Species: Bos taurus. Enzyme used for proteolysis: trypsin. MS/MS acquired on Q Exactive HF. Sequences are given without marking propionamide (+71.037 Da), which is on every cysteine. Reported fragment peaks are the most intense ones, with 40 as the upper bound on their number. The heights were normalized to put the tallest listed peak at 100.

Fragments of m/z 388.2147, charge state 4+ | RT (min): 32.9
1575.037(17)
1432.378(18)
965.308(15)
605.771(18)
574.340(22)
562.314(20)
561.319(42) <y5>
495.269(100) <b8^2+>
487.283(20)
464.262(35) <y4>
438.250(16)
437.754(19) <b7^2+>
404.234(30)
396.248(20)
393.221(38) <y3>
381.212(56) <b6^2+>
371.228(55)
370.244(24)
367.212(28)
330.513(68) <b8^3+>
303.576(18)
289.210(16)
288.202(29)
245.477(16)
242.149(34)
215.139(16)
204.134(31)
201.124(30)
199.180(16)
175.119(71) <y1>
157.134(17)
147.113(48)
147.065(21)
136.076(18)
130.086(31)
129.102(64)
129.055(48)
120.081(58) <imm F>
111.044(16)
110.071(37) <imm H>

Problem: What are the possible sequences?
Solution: DRRPVHLDPAAFR, 99%

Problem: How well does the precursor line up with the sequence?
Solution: m/z calculated: 388.2141. Resulting error: +1.5 ppm.

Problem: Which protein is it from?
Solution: 5'-3' exoribonuclease (XRN2, F1MKX7), residues 804 to 816.

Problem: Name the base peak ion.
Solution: m/z 495.269 is labelled b8^2+, which refers to the first 8 residues (DRRPVHLD), charge 2+.